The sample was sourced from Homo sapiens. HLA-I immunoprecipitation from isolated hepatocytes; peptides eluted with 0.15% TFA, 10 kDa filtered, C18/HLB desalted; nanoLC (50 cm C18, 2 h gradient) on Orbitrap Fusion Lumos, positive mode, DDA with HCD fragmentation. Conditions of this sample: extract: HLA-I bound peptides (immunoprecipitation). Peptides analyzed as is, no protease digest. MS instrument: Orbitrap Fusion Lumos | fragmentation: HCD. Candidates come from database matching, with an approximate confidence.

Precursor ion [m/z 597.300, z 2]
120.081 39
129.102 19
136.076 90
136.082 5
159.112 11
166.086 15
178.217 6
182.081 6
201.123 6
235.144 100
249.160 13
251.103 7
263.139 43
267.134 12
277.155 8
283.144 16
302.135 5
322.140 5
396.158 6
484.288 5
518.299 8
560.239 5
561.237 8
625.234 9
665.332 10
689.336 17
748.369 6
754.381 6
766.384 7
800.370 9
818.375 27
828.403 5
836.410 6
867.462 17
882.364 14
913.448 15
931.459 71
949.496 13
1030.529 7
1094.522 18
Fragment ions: [(235.144, "a2"), (136.076, "Imm-Y"), (931.459, "y7"), (263.139, "b2"), (120.081, "Imm-F"), (818.375, "y6"), (1094.522, "y8"), (689.336, "y5"), (867.462, "y7-CH4SO"), (166.086, "y1"), (913.448, "y7-H2O"), (249.160, "internal-YL-CO"), (267.134, "y2"), (800.370, "y6-H2O"), (277.155, "internal-YL"), (561.237, "y4"), (518.299, "internal-LEKF"), (1030.529, "y8-CH4SO"), (754.381, "y6-CH4SO"), (396.158, "y3-H2O")]
Suggested sequence: VYLEKFM[Oxidation]TF (confident)
Modifications: oxidation on M7; Theoretical neutral mass: 1192.5838 Da; Bonds covered: 7 of 8; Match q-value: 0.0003; Species: Homo sapiens; Order not shown by the fragments: F6-M7